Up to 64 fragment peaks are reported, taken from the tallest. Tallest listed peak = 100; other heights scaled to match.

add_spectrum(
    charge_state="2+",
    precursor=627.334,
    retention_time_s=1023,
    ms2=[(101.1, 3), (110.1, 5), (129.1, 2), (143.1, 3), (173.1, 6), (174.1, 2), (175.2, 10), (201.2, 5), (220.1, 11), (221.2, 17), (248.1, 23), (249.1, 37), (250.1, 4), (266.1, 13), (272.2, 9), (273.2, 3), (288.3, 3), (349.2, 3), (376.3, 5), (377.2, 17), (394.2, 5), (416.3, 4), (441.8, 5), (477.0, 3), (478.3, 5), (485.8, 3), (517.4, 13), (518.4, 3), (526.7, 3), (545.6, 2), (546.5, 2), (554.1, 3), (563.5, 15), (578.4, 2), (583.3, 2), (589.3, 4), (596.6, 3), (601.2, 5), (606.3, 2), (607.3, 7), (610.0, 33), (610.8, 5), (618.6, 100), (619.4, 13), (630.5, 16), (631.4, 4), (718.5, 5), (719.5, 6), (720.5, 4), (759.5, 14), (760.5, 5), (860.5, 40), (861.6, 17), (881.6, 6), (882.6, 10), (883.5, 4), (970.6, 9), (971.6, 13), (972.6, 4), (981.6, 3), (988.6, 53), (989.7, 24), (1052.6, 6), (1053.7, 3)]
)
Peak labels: 175.2 is y1 | 288.3 is y2 | 416.3 is y3 | 517.4 is y4 | 630.5 is y5 | 759.5 is y6 | 860.5 is y7 | 988.6 is y8 | 563.5 is y9^2 | 266.1 is b2 | 394.2 is b3 | 970.6 is y8-18 | 971.6 is y8-17 | 248.1 is b2-18 | 249.1 is b2-17 | 376.3 is b3-18 | 377.2 is b3-17 | 478.3 is b4-17 | 606.3 is b5-18 | 607.3 is b5-17 | 719.5 is b6-18 | 101.1 is a1 | 618.6 is parent-18^2 | 110.1 is Imm-H | 518.4 is y4 iso1 | 631.4 is y5 iso1 | 760.5 is y6 iso1 | 861.6 is y7 iso1 | 972.6 is y8-17 iso1 | 989.7 is y8 iso1
Ranking:
1. QHQTELTQIR, probability 0.99
PTMs: none; Molecular formula: C52H88N18O18; Calculated monoisotopic mass: 1252.6524 Da; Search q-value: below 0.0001; From protein: Uncharacterized protein (TGME49_244470, S8GFE9); Taxon: Toxoplasma gondii; Observed mass: 1252.653 Da; Residues whose order the peaks leave open: none

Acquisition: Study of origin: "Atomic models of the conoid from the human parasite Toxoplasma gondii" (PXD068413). Species of origin: Toxoplasma gondii. The proteins had been digested by trypsin. MS/MS acquired on Orbitrap Eclipse. Fragment m/z values are accurate only to about 0.5.